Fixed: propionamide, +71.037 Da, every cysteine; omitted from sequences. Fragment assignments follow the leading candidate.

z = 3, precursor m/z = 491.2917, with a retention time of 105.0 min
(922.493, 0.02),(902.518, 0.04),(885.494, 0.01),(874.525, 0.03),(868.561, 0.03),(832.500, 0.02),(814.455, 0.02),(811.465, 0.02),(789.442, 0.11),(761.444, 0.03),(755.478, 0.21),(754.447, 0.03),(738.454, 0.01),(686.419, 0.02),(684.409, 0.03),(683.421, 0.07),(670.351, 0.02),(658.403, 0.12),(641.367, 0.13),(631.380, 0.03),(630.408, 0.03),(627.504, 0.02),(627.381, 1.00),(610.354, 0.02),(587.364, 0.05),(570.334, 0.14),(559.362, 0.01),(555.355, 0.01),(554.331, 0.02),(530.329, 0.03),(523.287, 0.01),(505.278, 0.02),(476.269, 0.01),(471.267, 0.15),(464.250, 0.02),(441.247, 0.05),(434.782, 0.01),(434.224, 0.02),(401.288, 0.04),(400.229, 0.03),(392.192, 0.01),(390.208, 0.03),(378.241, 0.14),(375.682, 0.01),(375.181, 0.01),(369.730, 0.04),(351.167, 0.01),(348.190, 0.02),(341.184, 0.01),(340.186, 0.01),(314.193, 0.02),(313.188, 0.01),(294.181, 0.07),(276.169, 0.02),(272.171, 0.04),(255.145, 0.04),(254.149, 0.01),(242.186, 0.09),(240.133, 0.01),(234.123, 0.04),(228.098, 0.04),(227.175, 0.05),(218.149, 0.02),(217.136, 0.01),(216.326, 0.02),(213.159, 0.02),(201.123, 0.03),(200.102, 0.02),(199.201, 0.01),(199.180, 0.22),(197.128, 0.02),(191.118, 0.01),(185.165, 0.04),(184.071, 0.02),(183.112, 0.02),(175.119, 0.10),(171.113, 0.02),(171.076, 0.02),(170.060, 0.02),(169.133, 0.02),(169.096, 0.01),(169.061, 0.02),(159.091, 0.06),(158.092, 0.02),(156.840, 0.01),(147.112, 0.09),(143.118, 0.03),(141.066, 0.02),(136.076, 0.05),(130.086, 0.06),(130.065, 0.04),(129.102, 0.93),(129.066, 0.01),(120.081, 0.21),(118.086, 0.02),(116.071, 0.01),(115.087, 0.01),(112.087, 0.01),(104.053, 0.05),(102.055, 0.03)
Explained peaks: Imm-M 104.053 | Imm-R-NH3 112.087 | b2-NH3^2+ 120.081 | y1-NH3 158.092 | y1 175.119 | y2-NH3 255.145 | y2 272.171 | y3 400.229 | y4 471.267 | y5 570.334 | b5 587.364 | a6 630.408 | b6 658.403 | y6 683.421 | a7 761.444 | b7 789.442 | y7 814.455 | a8 874.525 | y8 885.494 | b8 902.518
Peptide: RVFLAAMLVAQPR (prob. 0.99)
Formula: C67H114N20O15S
Bonds covered: 8 of 12
Stretches of unproven order: R1-A5

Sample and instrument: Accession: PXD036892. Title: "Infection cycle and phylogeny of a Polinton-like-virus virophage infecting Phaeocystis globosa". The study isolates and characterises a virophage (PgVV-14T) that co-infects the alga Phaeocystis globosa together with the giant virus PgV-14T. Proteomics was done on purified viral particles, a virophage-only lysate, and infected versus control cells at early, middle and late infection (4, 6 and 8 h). Experimental condition: method: Q Exactive HF. Proteolytic enzyme: trypsin. Ions fragmented via HCD.